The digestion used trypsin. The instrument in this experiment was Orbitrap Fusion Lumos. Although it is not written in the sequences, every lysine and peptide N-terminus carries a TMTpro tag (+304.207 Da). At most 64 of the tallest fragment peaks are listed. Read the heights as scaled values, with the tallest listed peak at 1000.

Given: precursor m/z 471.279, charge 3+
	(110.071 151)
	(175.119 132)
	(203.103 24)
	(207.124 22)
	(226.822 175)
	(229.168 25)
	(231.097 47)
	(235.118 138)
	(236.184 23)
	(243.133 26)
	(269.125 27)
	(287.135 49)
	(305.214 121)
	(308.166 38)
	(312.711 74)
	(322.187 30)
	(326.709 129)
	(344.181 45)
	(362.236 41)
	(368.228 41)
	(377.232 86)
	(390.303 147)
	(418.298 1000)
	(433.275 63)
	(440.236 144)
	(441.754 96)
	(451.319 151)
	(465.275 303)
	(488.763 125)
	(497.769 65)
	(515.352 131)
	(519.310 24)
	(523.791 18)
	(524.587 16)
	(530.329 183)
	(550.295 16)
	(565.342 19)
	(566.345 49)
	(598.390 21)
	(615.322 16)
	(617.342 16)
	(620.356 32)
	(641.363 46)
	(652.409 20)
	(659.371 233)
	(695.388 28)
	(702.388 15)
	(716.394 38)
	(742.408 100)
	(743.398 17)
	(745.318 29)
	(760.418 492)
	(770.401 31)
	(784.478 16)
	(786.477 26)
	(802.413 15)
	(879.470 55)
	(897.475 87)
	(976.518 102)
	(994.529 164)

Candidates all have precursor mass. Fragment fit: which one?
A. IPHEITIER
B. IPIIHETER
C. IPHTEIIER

C; IPHTEIIER.

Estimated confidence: 0.99
Identified fragments: 110.07 H immonium; 175.12 y1; 203.10 int. TE-CO; 207.12 int. PH-CO; 231.10 int. TE; 235.12 int. PH; 243.13 int. EI; 287.14 y2-NH3; 305.21 cleaved tag; 326.71 b3^2; 344.18 int. TEI; 368.23 b4-H2O^2; 377.23 b4^2; 390.30 a1; 418.30 b1; 440.24 y7-H2O^2; 441.75 b5^2; 465.28 precursor-H2O^3; 488.76 y8-H2O^2; 497.77 y8^2; 515.35 b2; 530.33 y4; 641.36 y5-H2O; 652.41 b3; 659.37 y5; 742.41 y6-H2O; 743.40 y6-NH3; 760.42 y6; 879.47 y7-H2O; 897.48 y7; 976.52 y8-H2O; 994.53 y8